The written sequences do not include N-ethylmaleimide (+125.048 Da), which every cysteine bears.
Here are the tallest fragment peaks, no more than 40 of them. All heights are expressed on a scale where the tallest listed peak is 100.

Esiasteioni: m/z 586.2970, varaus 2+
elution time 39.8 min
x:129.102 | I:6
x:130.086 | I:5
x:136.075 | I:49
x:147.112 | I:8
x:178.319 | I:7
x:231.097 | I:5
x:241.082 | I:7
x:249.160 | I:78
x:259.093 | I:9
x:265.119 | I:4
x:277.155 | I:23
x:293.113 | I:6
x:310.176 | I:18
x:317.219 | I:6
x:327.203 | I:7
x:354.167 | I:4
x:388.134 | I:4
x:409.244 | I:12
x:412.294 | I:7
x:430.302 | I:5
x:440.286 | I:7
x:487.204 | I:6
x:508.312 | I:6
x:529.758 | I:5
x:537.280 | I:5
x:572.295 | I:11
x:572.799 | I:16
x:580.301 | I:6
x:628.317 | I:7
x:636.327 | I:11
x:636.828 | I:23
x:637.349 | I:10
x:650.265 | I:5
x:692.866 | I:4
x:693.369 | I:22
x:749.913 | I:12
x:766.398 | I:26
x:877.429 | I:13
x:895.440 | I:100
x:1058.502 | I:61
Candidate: IYEEEVVYK
Confidence: 99%
Mods: none
Molecular formula: C55H82N10O18
Monoisotopic mass: 1170.5809 Da
Error: -1.2 ppm
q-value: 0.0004
Measured neutral mass: 1170.579 Da
Peak assignments:
129.102	y1-18
130.086	y1-17
136.075	imm Y
147.112	y1
231.097	int(EE-28)
241.082	int(EE-18)
249.160	a2
259.093	int(EE)
265.119	int(YE-28)
277.155	b2
293.113	int(YE)
310.176	y2
388.134	int(EEE)
409.244	y3
487.204	int(EEEV)
508.312	y4
529.758	y8^2+
637.349	y5
766.398	y6
877.429	y7-18
895.440	y7
1058.502	y8

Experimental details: Organisms in this study: Yarrowia lipolytica and Rhodotorula toruloides. The sample: strain: IFO0880; material: cells; method: label-free data-dependent acquisition, Orbitrap Fusion Lumos. Enzyme: trypsin. The technique used to fragment the peptides was HCD.